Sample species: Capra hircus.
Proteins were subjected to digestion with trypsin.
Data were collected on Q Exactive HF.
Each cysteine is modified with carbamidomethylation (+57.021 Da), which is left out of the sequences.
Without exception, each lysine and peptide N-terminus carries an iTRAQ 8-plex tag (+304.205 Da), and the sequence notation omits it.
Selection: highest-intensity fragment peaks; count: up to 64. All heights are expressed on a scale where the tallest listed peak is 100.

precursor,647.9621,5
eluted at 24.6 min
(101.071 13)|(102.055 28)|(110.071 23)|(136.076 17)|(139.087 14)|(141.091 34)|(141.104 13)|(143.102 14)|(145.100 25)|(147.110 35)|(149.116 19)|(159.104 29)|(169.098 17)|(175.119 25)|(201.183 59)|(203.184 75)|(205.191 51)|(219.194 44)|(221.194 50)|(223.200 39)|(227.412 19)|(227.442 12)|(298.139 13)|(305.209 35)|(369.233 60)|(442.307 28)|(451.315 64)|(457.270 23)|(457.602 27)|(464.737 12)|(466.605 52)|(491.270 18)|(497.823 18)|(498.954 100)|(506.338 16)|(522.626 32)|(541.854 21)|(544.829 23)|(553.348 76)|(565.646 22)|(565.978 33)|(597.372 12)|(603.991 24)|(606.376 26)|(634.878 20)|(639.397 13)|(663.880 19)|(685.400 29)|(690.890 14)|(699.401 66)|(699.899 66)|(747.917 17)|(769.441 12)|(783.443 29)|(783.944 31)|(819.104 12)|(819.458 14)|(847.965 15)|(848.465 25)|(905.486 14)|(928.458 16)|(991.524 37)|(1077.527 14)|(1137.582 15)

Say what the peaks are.
451.315: y1
442.307: y2 2+
506.338: y3 2+
541.854: y4 2+
606.376: y5 2+
663.880: y6 2+
553.348: b4 2+
369.233: b4 3+
634.878: b5 2+
699.401: b6 2+
466.605: b6 3+
747.917: b7 2+
498.954: b7 3+
783.443: b8 2+
522.626: b8 3+
847.965: b9 2+
565.646: b9 3+
1077.527: b13 2+
497.823: y3-NH3 2+
597.372: y5-H2O 2+
544.829: b4-NH3 2+
690.890: b6-NH3 2+
298.139: int EPA
101.071: Imm-Q
102.055: Imm-E
136.076: Imm-Y
305.209: intact tag
565.978: b9 3+ M+1
699.899: b6 2+ M+1
783.944: b8 2+ M+1
848.465: b9 2+ M+1

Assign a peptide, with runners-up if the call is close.
RKPDYEPAENTDEAQKK 99%

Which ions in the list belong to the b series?
b4, b5, b6, b7, b8, b9 and b13.